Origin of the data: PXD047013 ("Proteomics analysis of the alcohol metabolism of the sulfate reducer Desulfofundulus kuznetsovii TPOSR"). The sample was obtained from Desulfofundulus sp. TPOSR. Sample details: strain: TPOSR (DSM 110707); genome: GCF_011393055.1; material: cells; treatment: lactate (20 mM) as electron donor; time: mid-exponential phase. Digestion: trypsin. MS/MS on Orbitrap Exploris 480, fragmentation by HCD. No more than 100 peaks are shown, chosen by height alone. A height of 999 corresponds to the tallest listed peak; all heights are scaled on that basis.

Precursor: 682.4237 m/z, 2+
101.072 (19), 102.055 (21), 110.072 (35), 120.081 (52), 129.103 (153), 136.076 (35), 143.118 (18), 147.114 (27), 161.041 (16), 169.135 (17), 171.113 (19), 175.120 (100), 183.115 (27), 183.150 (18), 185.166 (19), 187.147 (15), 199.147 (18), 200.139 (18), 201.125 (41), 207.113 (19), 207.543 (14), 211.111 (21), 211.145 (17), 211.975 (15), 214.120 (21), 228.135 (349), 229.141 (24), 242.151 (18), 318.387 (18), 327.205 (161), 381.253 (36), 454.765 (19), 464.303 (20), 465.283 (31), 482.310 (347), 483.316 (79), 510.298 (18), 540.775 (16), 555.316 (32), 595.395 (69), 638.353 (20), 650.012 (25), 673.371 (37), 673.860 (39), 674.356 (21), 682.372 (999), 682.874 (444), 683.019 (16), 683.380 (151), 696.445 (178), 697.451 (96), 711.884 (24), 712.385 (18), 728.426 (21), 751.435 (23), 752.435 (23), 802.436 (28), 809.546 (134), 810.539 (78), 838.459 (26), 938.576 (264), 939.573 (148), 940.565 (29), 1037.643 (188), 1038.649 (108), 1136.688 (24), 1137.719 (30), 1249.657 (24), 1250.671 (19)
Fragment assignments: y1 +R 175.120; y4 +PPL 482.310; y5 +I 595.395; y6 +T 696.445; y8 +EI 938.576; y9 +V 1037.643; b2 +LN 228.135; b3 +V 327.205; b5 +VE 555.316; y4-H2O 464.303; y4-NH3 465.283; b2-NH3 211.111; b7-H2O 751.435; a2 200.139; int(IP-CO) 183.150; int(VV) 199.147; int(IP) 211.145; int(NV) 214.120; immonium E 102.055; b2 isotope 229.141; y4 isotope 483.316; y6 isotope 697.451; y8 isotope 939.573; y9 isotope 1038.649
Sequence: LNVVEITIPPLR
Match confidence: 0.99
Close rivals: none close
Chemical formula: C63H110N16O17
Calculated monoisotopic mass: 1362.8235 Da
Mass error: +6.9 ppm
Matched intensity: 45%
Bond coverage: 8 of 11
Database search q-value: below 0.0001
Source protein: PAS domain S-box-containing protein (SAMN02745219_00425, A0A1M6BKA0)
Stretches of unproven order: L1-N2, P9-L11